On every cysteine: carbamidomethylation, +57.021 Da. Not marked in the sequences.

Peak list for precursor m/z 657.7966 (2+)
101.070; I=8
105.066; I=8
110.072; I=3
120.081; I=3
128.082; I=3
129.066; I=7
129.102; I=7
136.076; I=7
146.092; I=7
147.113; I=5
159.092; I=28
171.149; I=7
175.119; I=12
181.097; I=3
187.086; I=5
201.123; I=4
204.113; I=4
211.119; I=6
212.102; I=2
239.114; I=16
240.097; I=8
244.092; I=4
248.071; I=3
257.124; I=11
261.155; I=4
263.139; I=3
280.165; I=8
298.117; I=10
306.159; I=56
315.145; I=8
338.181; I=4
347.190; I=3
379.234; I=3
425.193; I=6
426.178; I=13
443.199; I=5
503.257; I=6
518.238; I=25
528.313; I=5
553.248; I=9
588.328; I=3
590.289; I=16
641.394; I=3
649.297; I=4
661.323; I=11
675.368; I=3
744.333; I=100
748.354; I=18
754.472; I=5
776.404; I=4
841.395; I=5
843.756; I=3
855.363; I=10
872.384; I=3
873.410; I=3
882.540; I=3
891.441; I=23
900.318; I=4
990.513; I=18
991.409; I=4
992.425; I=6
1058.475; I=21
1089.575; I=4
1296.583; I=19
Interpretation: QQWQPEPDMR
Reliability: firm, 99%
Chemical formula: C56H83N17O18S
Monoisotopic mass: 1313.5823 Da
Explained intensity: 54%
Cleavages seen: 6 of 9
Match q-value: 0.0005
From protein: Dynein heavy chain at 62B (Dhc62B, Q7KVA7)
Species: Drosophila melanogaster
Neutral mass: 1313.579 Da
Peak annotations: {"101.070": "a1", "159.092": "immonium W", "175.119": "y1", "239.114": "b2-H2O", "240.097": "b2-NH3", "257.124": "b2", "306.159": "y2", "315.145": "int(QW)", "425.193": "b3-H2O", "426.178": "b3-NH3", "443.199": "b3", "518.238": "y4", "553.248": "b4-H2O", "744.333": "y6", "855.363": "y7-NH3", "872.384": "y7", "1058.475": "y8"}
Likely interfering peptide: EPVVDTSQLAEK [z=2] - y1 147.113, y3 347.190, y6 675.368, y8 891.441, y9 990.513, y10 1089.575

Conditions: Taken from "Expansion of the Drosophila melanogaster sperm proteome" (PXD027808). The material is from Drosophila melanogaster. Conditions of this sample: strain: w1118; material: sperm from seminal vesicles; time: 7 days old; medium: cornmeal medium. The peptides result from digestion with trypsin. Acquired on Q Exactive.